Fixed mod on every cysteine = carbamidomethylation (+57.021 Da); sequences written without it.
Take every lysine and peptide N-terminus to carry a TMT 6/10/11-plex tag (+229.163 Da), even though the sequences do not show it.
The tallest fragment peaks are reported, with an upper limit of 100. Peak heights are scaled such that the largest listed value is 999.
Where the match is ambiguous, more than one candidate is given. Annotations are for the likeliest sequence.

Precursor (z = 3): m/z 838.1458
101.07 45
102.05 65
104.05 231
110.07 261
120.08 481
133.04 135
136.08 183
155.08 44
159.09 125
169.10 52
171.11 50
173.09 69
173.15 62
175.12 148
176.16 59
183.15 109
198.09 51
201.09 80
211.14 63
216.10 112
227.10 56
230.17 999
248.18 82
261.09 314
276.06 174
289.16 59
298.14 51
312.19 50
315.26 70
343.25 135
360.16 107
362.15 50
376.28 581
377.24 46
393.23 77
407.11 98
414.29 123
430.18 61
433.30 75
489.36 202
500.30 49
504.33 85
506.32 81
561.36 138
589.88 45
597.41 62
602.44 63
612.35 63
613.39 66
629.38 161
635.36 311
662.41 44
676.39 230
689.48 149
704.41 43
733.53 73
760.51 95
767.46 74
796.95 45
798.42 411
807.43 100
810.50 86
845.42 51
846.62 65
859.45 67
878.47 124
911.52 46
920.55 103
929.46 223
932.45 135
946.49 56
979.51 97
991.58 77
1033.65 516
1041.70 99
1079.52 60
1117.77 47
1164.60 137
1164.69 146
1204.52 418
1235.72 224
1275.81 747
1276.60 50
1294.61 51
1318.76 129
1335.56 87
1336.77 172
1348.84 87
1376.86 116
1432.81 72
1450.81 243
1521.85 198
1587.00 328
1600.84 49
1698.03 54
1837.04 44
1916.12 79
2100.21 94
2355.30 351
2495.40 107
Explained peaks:
376.28: y(1)
489.36: y(2)
602.44: y(3)
689.48: y(4)
760.51: y(5)
920.55: y(6)
991.58: y(7)
1033.65: b(5)
1164.69: b(6)
1235.72: b(7)
1336.77: b(8)
1450.81: b(9)
1521.85: b(10)
796.95: b(11)^2+
1318.76: b(8)-18
1432.81: b(9)-18
104.05: Imm-M
120.08: Imm-F
133.04: Imm-C(cam)
230.17: intact tag
Candidates, best first:
- KLAFDMATNAACASLLK: leaning
- LAFDMATNAACASLLKK: doubtful
The fragments do not clearly separate these candidates.
Measured neutral mass: 2511.416 Da

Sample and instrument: The sample was taken from Homo sapiens. The proteins had been digested by trypsin. MS used: Q Exactive HF-X. Charge deconvolution was applied to those fragments whose charge was readable.